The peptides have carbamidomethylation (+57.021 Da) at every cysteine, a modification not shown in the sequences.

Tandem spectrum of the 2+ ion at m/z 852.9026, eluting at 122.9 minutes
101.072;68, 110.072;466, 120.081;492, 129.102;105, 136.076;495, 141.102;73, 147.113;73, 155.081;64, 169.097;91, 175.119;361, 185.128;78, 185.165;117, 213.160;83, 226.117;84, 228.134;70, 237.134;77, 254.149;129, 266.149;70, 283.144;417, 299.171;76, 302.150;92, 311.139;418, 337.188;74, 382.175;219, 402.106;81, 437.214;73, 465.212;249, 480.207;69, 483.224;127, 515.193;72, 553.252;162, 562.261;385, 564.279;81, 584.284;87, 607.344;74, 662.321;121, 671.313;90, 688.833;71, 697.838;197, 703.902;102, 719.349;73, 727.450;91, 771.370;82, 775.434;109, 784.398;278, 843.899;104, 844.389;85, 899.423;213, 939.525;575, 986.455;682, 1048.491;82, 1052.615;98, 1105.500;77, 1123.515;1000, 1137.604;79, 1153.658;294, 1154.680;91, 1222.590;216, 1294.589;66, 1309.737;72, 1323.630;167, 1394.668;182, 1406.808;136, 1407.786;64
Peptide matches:
#1 YFATVHSDLSFFDR (very strong)
Chemical formula: C80H109N19O23 | Precursor mass error: -2.2 ppm | Matched intensity: 69% | Backbone bonds with an ion: 12 of 13 | Precursor neutral mass: 1703.791 Da | Order taken from the database: F12-D13
Peak assignments:
175.119,y1
437.214,y3
584.284,y4
671.313,y5
784.398,y6
899.423,y7
986.455,y8
1123.515,y9
562.261,y9++
1222.590,y10
1323.630,y11
662.321,y11++
1394.668,y12
697.838,y12++
771.370,y13++
311.139,b2
382.175,b3
483.224,b4
719.349,b6
1105.500,y9-H2O
553.252,y9-H2O++
688.833,y12-H2O++
465.212,b4-H2O
564.279,b5-H2O
283.144,a2
843.899,parent-H2O++
844.389,parent-NH3++
237.134,internal-VH
110.072,immonium H
120.081,immonium F
136.076,immonium Y

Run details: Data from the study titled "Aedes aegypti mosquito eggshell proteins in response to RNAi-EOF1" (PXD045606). In terms of species, the sample is from Aedes aegypti aegypti. The sample: material: eggshell from mature ovarian follicles; extract: 6 M guanidine hydrochloride extraction, gel band; time: 4 days after blood meal. Proteins were subjected to digestion with trypsin. The measurements were made on Q Exactive Plus.